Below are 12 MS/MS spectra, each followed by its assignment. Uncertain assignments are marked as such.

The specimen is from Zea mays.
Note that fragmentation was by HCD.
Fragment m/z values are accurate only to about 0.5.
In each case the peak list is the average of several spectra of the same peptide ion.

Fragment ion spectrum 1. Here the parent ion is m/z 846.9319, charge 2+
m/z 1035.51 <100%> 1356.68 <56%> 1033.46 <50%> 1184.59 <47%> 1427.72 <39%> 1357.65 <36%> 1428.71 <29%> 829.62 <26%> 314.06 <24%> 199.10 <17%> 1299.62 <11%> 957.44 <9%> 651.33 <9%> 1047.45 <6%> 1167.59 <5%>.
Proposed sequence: GAHAGDGLGNAFLSHIR - high, 90%
Matched intensity: 52%
Backbone bonds with an ion: 5 of 16
Assignments:
y8 957.44
y11 1184.59
y12 1299.62
y13 1356.68
y14 1427.72
y11-NH3 1167.59
a8 651.33
y13 M+1 1357.65
y14 M+1 1428.71

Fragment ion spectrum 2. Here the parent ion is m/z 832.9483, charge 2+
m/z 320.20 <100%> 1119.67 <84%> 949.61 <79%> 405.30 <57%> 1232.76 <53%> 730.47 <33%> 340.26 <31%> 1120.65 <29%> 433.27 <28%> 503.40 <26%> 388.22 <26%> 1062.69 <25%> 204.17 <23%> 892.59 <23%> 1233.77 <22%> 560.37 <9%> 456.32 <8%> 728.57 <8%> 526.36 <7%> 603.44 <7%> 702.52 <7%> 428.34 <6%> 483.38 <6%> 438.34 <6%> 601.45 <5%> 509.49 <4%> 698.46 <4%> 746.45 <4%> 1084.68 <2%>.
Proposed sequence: FDGILGLGYPEISVGK - very high, 99%
Matched intensity: 79%
Backbone bonds with an ion: 8 of 15
Assignments:
y2 204.17
y5 503.40
y8 892.59
y9 949.61
y10 1062.69
y11 1119.67
y11++ 560.37
y12 1232.76
b3 320.20
b4 433.27
b6 603.44
b7-H2O 698.46
a4 405.30
y11 M+1 1120.65
y12 M+1 1233.77

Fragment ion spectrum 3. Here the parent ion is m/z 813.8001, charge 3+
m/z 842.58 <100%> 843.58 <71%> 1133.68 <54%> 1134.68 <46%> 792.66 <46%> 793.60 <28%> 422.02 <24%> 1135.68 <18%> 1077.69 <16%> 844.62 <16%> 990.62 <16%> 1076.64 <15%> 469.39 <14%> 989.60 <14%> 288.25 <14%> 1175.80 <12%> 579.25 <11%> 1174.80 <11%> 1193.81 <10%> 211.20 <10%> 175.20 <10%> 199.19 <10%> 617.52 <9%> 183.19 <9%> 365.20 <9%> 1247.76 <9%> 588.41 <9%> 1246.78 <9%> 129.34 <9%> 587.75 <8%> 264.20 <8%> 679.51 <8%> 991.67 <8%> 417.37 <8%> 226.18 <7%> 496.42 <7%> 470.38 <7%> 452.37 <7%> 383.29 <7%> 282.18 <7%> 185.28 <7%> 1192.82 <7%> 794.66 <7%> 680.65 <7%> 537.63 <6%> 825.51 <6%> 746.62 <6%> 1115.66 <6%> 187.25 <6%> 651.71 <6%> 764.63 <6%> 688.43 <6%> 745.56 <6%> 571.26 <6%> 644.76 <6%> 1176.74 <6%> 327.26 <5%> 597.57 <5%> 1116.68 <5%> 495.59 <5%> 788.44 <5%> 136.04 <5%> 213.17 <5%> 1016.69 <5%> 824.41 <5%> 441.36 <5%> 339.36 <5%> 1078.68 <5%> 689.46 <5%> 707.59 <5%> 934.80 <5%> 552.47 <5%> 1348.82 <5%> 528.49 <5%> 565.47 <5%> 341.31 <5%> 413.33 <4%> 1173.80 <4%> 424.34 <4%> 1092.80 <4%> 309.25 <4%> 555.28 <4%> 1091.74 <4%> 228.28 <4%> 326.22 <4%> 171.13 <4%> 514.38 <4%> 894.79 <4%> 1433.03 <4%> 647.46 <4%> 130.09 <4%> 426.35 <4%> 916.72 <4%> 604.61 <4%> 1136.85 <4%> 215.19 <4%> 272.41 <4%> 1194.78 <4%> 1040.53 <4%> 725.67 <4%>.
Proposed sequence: KLN(+0.98)LPILPTTTIGSFPQTVELR - low, 60%; or KLNLPILPTTTIGSFPQ(+0.98)TVELR - low, 40%
The fragments leave the site open.
Assignments under the best match:
y1 175.20
y2 288.25
y3 417.37
y5 617.52
y5++ 309.25
y6 745.56
y7 842.58
y7++ 422.02
y8 989.60
y9 1076.64
y10 1133.68
y11 1246.78
b9++ 496.42
b10 1092.80
b11 1193.81
b11++ 597.57
y7-NH3 825.51
y10-H2O 1115.66
b3-H2O 339.36
b4-H2O 452.37
b11-H2O 1175.80
b11-H2O++ 588.41
y10 M+1 1134.68
b11 M+1 1194.78

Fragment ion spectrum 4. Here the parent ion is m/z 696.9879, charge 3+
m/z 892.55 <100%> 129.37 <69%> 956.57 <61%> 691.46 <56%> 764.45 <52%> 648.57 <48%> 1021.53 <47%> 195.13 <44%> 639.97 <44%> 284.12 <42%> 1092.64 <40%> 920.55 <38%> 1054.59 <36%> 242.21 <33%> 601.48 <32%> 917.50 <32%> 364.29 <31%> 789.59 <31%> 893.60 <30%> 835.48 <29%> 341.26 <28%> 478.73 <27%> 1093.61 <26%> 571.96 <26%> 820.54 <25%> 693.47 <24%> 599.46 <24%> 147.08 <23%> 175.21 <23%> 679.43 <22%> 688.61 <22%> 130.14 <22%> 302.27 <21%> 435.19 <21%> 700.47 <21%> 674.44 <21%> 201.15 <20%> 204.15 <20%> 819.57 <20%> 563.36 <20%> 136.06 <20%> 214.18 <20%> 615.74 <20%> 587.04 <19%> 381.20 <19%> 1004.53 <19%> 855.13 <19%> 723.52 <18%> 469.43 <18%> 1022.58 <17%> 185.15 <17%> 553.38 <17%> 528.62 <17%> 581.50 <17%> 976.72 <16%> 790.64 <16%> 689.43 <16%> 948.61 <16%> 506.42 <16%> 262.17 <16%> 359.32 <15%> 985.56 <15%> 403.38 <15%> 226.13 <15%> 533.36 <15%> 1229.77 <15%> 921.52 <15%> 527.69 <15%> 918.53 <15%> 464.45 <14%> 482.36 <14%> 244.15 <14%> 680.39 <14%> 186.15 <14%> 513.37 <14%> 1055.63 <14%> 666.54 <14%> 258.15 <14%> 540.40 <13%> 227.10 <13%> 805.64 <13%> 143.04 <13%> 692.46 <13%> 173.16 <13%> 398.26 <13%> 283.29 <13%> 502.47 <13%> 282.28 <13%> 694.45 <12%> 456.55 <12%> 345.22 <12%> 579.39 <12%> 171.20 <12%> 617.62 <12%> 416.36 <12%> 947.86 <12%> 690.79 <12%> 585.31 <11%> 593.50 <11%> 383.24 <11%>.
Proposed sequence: HGWTAFC(+57.02)GPAGQKGQAAC(+57.02)GK - very high, 99%
Matched intensity: 24%
Backbone bonds with an ion: 17 of 19
Assignments:
y1 147.08
y2 204.15
y3 364.29
y4 435.19
y5 506.42
y7 691.46
y8 819.57
y10 1004.53
y12++ 587.04
y13 1229.77
y13++ 615.74
y19++ 976.72
b2 195.13
b3 381.20
b4 482.36
b5 553.38
b6 700.47
b8 917.50
b11++ 571.96
b19+++ 648.57
y7-NH3 674.44
y7 M+1 692.46
b8 M+1 918.53

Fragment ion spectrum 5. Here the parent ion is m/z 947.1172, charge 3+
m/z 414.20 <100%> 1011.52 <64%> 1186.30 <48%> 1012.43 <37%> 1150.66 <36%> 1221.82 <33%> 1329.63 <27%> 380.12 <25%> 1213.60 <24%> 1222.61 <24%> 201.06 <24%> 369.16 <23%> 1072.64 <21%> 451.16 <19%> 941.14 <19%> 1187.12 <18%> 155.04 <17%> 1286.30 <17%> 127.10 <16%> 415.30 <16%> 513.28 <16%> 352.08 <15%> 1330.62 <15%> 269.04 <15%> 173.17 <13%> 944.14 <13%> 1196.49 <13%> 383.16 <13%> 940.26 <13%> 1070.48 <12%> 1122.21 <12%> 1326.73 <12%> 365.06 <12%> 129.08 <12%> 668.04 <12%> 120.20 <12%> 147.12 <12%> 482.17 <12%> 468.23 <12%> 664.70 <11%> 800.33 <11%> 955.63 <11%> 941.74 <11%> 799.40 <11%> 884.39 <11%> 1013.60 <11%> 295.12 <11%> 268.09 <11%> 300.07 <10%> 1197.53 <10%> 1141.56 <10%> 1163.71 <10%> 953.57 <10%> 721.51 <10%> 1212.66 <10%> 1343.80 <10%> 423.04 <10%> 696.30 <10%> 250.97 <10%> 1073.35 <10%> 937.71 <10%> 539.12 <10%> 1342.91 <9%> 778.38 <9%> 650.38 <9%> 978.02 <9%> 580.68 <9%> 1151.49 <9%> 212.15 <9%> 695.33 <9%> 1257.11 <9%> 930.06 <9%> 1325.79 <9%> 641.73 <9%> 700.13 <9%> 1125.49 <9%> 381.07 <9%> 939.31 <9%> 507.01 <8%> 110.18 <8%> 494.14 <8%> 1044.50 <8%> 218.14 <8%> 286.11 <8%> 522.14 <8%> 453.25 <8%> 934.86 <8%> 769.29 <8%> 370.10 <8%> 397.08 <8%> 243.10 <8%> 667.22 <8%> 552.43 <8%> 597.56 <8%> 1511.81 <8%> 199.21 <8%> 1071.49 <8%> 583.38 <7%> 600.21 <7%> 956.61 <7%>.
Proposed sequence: GPNGAAAGVGAQ(+0.98)HSQC(+57.02)YAAWYAHVPGLK - low, 45%; or GPN(+0.98)GAAAGVGAQHSQC(+57.02)YAAWYAHVPGLK - low, 40%; or GPNGAAAGVGAQHSQ(+0.98)C(+57.02)YAAWYAHVPGLK - very low, 10%
The fragments leave the site open.
Assignments under the best match:
y1 147.12
y4 414.20
y5 513.28
y6 650.38
y7 721.51
y8 884.39
y9 1070.48
y10 1141.56
y11 1212.66
y18++ 1044.50
y19++ 1073.35
y21++ 1150.66
y22++ 1186.30
y23++ 1221.82
y25++ 1286.30
b2 155.04
b3 269.04
b5 397.08
b6 468.23
b7 539.12
b9 695.33
y1-H2O 129.08
y2-NH3 243.10
b3-H2O 250.97
b5-NH3 380.12
b6-NH3 451.16
b7-NH3 522.14
a2 127.10
precursor-H2O+++ 941.14
H immonium 110.18
b5-NH3 M+1 381.07
y4 M+1 415.30

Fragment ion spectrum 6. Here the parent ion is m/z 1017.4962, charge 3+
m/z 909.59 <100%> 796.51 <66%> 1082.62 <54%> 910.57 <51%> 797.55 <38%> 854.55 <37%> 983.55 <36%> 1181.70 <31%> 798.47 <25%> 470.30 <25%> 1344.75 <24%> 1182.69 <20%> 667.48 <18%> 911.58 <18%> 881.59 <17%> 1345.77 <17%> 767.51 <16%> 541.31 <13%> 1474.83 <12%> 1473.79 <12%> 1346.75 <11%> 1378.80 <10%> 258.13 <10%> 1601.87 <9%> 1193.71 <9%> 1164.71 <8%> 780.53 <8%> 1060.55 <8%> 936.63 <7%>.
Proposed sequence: GIRNPEEIPWGEAGAEYVVESTGVFTDK - high, 90%
Matched intensity: 83%
Backbone bonds with an ion: 12 of 27
Assignments:
y7 767.51
y8 854.55
y9 983.55
y10 1082.62
y11 1181.70
y12 1344.75
y13 1473.79
y15 1601.87
b6 667.48
b7 796.51
b8 909.59
b12 1378.80
b15-H2O++ 780.53
a8 881.59
y11-NH3 or a10 1164.71
b7 M+1 797.55
b8 M+1 910.57
y11 M+1 1182.69
y12 M+1 1345.77
y13 M+1 1474.83

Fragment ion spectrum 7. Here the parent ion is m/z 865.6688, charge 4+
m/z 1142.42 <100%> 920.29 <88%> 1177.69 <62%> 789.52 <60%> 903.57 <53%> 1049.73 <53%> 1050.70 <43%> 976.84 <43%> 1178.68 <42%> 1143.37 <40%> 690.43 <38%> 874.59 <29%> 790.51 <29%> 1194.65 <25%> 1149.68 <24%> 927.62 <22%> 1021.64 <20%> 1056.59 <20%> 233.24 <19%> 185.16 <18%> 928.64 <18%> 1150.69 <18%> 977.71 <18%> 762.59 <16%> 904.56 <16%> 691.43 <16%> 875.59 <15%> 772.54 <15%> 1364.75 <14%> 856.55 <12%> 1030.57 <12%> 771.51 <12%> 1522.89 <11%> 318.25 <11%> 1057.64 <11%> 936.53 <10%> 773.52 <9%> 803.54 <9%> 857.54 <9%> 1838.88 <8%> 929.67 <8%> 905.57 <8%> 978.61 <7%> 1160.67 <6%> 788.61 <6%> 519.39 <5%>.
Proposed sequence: FRC(+57.02)PEVLFQPSFIGMESAGIHEATYNSIMK - high, 90%
Matched intensity: 60%
Backbone bonds with an ion: 8 of 29
Assignments:
y7 856.55
y8 927.62
y9 1056.59
y17 1838.88
y17++ 920.29
y18++ 976.84
y21++ 1142.42
b5 690.43
b6 789.52
b9 1177.69
b6-H2O 771.51
b6-NH3 772.54
b9-NH3 1160.67
a7 874.59
a8 1021.64
a9 1149.68
b5 M+1 691.43
b6-NH3 M+1 773.52
b6 M+1 790.51
y7 M+1 857.54
y9 M+1 1057.64
b9 M+1 1178.68

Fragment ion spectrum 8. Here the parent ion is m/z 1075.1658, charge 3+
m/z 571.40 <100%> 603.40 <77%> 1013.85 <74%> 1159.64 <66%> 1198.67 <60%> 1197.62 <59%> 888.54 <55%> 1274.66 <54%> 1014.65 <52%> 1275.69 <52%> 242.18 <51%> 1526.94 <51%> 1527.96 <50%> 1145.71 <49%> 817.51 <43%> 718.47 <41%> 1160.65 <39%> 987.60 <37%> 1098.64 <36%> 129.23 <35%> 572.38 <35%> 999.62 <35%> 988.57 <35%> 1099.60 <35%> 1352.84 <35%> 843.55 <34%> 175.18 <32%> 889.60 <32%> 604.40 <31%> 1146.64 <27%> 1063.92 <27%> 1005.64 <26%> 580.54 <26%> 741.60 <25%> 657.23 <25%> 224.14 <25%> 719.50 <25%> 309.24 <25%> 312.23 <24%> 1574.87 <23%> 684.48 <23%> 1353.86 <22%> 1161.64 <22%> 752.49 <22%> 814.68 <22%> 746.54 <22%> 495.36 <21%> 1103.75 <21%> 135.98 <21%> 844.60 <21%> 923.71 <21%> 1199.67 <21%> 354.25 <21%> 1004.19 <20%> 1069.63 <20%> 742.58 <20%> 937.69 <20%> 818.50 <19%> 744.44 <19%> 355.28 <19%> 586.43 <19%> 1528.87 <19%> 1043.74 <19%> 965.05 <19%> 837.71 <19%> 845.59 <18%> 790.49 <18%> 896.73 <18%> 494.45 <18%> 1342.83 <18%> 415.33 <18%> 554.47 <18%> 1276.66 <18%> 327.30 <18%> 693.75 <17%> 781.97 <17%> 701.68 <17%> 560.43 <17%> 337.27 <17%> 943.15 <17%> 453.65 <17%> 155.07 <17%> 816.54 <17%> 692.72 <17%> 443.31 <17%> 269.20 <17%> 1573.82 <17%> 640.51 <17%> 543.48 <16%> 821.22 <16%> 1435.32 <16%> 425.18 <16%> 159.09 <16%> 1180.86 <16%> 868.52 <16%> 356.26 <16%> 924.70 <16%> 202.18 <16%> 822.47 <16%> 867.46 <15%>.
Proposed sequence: GPSIWDSFAHVPGN(+0.98)IAGNQN(+0.98)GDVAVDQYHR - moderate, 70%; or GPSIWDSFAHVPGNIAGN(+0.98)QN(+0.98)GDVAVDQYHR - very low, 15%; or GPSIWDSFAHVPGNIAGNQ(+0.98)N(+0.98)GDVAVDQYHR - very low, 10%
The fragments leave the site open.
Assignments under the best match:
y1 175.18
y2 312.23
y4 603.40
y5 718.47
y6 817.51
y7 888.54
y8 987.60
y8++ 494.45
y10 1159.64
y10++ 580.54
y11 1274.66
y14 1573.82
y19++ 1013.85
y20++ 1063.92
y26++ 1435.32
b2 155.07
b3 242.18
b10 1098.64
b11 1197.62
b15++ 790.49
y29-H2O++ 1574.87
b3-H2O 224.14
b4-H2O 337.27
a4 327.30
W immonium 159.09
y4 M+1 604.40
y6 M+1 818.50
y7 M+1 889.60
y10 M+1 1160.65
y11 M+1 1275.69

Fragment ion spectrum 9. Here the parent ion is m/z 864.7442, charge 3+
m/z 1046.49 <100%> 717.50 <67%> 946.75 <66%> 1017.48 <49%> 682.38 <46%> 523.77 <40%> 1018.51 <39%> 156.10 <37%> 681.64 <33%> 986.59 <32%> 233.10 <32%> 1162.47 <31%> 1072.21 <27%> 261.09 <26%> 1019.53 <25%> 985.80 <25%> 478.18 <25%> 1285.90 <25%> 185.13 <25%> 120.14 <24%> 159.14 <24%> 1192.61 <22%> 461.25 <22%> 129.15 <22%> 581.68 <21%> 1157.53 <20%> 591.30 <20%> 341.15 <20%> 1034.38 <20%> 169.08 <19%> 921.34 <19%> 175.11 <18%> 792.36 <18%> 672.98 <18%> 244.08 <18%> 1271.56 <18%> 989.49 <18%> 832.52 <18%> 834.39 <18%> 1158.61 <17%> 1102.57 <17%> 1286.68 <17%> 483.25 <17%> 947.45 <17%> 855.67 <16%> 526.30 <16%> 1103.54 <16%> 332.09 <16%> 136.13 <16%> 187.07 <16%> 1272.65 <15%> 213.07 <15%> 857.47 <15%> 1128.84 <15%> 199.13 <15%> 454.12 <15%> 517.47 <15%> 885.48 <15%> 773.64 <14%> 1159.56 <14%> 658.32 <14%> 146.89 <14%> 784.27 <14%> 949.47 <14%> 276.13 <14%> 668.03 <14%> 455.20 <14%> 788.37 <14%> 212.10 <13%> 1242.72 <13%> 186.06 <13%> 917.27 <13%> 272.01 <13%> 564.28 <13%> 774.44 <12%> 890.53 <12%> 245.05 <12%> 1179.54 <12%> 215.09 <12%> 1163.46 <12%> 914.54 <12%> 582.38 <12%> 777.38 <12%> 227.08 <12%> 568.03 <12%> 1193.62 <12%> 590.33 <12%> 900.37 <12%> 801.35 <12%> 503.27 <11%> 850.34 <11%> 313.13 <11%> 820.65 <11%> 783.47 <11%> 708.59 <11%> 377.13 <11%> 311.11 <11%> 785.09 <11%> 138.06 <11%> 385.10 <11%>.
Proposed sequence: KGM(+15.99)LSM(+15.99)ANSGPNTNGSQFFITTTR - very high, 99%
Matched intensity: 13%
Backbone bonds with an ion: 9 of 23
Assignments:
y1 175.11
y2 276.13
y3 377.13
y4 478.18
y5 591.30
y7 885.48
y10 1157.53
y11 1271.56
y14++ 792.36
y4-NH3 461.25
b2-NH3 169.08
F immonium 120.14
y10 M+1 1158.61
y11 M+1 1272.65

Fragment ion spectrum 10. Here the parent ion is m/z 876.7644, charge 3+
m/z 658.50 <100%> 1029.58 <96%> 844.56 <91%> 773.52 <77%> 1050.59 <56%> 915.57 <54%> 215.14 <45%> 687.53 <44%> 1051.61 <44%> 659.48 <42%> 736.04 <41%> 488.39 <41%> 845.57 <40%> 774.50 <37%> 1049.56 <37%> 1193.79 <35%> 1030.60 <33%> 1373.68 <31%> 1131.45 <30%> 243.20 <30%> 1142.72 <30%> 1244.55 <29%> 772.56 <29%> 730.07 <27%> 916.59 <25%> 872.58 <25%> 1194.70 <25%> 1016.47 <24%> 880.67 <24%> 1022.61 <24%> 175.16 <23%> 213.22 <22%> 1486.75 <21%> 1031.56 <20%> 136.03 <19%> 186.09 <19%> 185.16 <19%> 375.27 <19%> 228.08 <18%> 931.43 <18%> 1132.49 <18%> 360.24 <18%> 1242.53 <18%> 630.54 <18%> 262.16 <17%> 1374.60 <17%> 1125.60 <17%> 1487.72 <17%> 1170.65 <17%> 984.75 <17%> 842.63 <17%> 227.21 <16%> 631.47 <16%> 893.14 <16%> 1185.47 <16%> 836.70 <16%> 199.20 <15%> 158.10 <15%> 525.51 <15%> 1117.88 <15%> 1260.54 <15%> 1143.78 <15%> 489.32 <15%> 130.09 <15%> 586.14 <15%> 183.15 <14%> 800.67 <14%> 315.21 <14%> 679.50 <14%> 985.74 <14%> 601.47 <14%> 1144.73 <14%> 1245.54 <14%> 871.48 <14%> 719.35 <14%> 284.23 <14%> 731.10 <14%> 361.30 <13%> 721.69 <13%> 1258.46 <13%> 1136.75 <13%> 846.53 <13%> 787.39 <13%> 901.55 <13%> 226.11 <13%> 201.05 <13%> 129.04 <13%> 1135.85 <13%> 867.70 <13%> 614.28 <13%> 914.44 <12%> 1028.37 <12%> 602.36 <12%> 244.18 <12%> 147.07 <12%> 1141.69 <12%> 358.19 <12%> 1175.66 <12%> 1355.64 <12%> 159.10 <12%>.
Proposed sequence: IEN(+0.98)SEGLDHFDDILNAADGIIISR - very high, 99%
Matched intensity: 48%
Backbone bonds with an ion: 15 of 23
Assignments:
y1 175.16
y2 262.16
y3 375.27
y4 488.39
y5 601.47
y6 658.50
y7 773.52
y8 844.56
y9 915.57
y10 1029.58
y11 1142.72
y19++ 1028.37
y22++ 1193.79
b2 243.20
b3 358.19
b12 1373.68
b12++ 687.53
b13 1486.75
b14++ 800.67
b16++ 893.14
b6-NH3 614.28
b12-H2O 1355.64
a2 215.14
b10-H2O or y11-NH3 1125.60
y23++ or b11 1258.46
y4 M+1 489.32
y6 M+1 659.48
y7 M+1 774.50
y8 M+1 845.57
y9 M+1 916.59
y10 M+1 1030.60
y11 M+1 1143.78
b12 M+1 1374.60
b13 M+1 1487.72

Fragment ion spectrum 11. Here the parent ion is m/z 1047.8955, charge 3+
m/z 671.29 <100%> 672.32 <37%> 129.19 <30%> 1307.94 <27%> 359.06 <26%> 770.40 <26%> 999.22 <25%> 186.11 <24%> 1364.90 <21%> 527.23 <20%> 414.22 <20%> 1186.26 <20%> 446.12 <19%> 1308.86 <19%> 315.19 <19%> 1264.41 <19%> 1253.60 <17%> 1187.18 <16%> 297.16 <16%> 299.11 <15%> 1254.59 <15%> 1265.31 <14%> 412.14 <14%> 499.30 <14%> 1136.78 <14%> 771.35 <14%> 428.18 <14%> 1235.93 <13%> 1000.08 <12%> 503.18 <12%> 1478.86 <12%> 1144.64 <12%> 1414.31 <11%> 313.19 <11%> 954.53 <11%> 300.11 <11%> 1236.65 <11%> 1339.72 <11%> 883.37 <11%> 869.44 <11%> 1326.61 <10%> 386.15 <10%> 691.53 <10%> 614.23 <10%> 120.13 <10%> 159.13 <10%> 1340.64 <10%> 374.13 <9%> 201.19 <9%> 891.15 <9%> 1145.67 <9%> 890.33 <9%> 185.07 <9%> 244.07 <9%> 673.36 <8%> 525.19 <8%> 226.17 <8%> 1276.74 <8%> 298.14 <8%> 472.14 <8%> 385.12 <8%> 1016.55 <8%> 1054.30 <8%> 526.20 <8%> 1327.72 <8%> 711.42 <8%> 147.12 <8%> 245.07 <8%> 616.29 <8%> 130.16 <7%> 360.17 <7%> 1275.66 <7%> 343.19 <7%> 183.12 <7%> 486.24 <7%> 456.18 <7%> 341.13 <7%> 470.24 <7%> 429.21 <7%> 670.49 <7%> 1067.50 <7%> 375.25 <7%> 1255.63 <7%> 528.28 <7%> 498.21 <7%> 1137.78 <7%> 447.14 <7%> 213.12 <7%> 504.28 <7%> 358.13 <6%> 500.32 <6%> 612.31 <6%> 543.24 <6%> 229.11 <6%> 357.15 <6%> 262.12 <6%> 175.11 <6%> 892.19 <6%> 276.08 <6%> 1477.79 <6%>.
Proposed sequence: GKEVLSGVVFQ(+0.98)PFEEIKGELALVPQSPDK - high, 85%; or GKEVLSGVVFQPFEEIKGELALVPQ(+0.98)SPDK - very low, 15%
The fragments leave the site open.
Matched intensity: 47%
Backbone bonds with an ion: 16 of 28
Assignments under the best match:
y1 147.12
y2 262.12
y3 359.06
y4 446.12
y8 883.37
y9 954.53
y10 1067.50
y12 1253.60
y13++ 691.53
y25++ 1364.90
y26++ 1414.31
y27++ 1478.86
b2 186.11
b3 315.19
b4 414.22
b5 527.23
b6 614.23
b9 869.44
b10 1016.55
y1-H2O 129.19
y2-H2O 244.07
y3-H2O 341.13
y4-H2O 428.18
y14-NH3 1477.79
b3-H2O 297.16
b24-H2O++ 1275.66
b25-H2O++ 1339.72
a5 or y14+++ 499.30
y6 or b7 671.29
y7 or b8 770.40
y18++ or b28+++ 999.22
F immonium 120.13
y3 M+1 360.17
y4 M+1 447.14
b5 M+1 528.28
y12 M+1 1254.59

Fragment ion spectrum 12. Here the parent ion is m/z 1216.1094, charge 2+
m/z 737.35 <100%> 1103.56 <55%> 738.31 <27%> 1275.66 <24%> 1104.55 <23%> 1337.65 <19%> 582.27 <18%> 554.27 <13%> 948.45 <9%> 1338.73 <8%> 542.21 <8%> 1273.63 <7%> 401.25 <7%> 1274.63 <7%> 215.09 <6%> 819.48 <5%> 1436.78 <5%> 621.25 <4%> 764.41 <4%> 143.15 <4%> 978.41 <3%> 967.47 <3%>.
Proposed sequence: GIFFTQDWVSM(+15.99)PGVIPVASGGIH - low, 60%
Assignments:
y8 737.35
y12 1103.56
y14 1337.65
y15 1436.78
b8-NH3 978.41
a2 143.15
a8 967.47
y8 M+1 738.31
y12 M+1 1104.55
y14 M+1 1338.73